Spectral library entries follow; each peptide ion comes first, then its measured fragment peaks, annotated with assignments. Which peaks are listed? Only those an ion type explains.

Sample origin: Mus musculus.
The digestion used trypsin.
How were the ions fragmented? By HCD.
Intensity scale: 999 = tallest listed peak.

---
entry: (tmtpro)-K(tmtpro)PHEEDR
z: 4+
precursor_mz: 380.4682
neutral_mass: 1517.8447
ions:
  175.119: 611  # y1
  290.146: 284  # y2
  305.214: 544  # whole tag
  343.148: 151  # y5++
  369.262: 999  # b1++
  391.675: 144  # y6++
  419.188: 272  # y3
  548.231: 558  # y4
  685.289: 266  # y5
  782.342: 563  # y6
Match confidence: 99%

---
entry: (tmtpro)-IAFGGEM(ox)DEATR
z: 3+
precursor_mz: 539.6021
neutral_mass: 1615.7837
ions:
  120.081: 943  # imm. F
  159.076: 51  # int(GE-CO)
  175.119: 151  # y1
  187.071: 111  # int(GE)
  244.093: 69  # int(GGE)
  263.069: 39  # int(M(ox)D)
  276.167: 104  # y2
  305.214: 70  # whole tag
  337.658: 85  # y6-CH4SO++
  347.203: 214  # y3
  369.658: 90  # y6++
  390.304: 108  # a1
  418.298: 387  # b1
  458.236: 49  # y4-H2O
  476.246: 241  # y4
  482.196: 48  # y9-H2O++
  489.335: 999  # b2
  518.268: 39  # precursor-CH4SO+++
  573.263: 46  # y5-H2O
  591.273: 502  # y5
  608.409: 84  # a3
  636.404: 327  # b3
  674.310: 241  # y6-CH4SO
  693.425: 276  # b4
  738.308: 369  # y6
  750.446: 296  # b5
  803.352: 51  # y7-CH4SO
  860.374: 104  # y8-CH4SO
  867.351: 49  # y7
  879.489: 210  # b6
  917.395: 171  # y9-CH4SO
  924.373: 100  # y8
  981.393: 172  # y9
Match confidence: 99%

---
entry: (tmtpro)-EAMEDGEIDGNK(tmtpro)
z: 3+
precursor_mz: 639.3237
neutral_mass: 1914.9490
ions:
  187.071: 116  # int(GE)
  302.098: 73  # int(EDG)
  305.213: 88  # whole tag
  434.256: 94  # b1
  451.320: 999  # y1
  505.294: 201  # b2
  565.364: 93  # y2
  622.385: 316  # y3
  636.334: 301  # b3
  720.384: 98  # y4-NH3
  737.412: 488  # y4
  765.378: 249  # b4
  850.494: 79  # y5
  880.405: 241  # b5
  937.425: 230  # b6
  1038.474: 79  # a7
  1048.458: 73  # b7-H2O
  1066.467: 727  # b7
Match confidence: 99%

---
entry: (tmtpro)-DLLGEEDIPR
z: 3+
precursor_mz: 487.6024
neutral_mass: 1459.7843
ions:
  159.076: 113  # int(GE-CO)
  175.119: 197  # y1
  187.071: 171  # int(GE)
  255.145: 147  # y2-NH3
  272.172: 432  # y2
  385.255: 315  # y3
  420.241: 551  # b1
  500.282: 258  # y4
  505.331: 92  # a2
  533.326: 999  # b2
  618.414: 57  # a3
  629.324: 394  # y5
  646.409: 325  # b3
  703.432: 217  # b4
  758.366: 99  # y6
  797.377: 73  # y7-H2O
  815.388: 526  # y7
  832.474: 79  # b5
Match confidence: 99%

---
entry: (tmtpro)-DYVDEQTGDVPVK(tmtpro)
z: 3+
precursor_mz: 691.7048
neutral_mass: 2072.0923
ions:
  159.076: 25  # int(TG)
  169.133: 117  # int(VP-CO)
  197.128: 44  # int(VP)
  217.082: 25  # int(DE-CO)
  240.098: 35  # int(EQ-H2O)
  245.077: 106  # int(DE)
  258.108: 20  # int(EQ)
  274.103: 119  # int(TGD)
  324.224: 186  # y3++
  373.135: 31  # int(DEQ)
  402.162: 29  # int(QTGD)
  420.241: 78  # b1
  451.320: 352  # y1
  550.388: 135  # y2
  583.304: 156  # b2
  647.440: 999  # y3
  654.378: 31  # a3
  682.373: 348  # b3
  746.509: 38  # y4
  797.399: 364  # b4
  861.536: 20  # y5
  898.447: 23  # a5
  918.558: 33  # y6
  926.442: 237  # b5
  1026.506: 20  # a6
  1054.500: 152  # b6
  1327.598: 198  # b9
  1426.667: 50  # b10
  1427.671: 54  # b10 iso1
Match confidence: 99%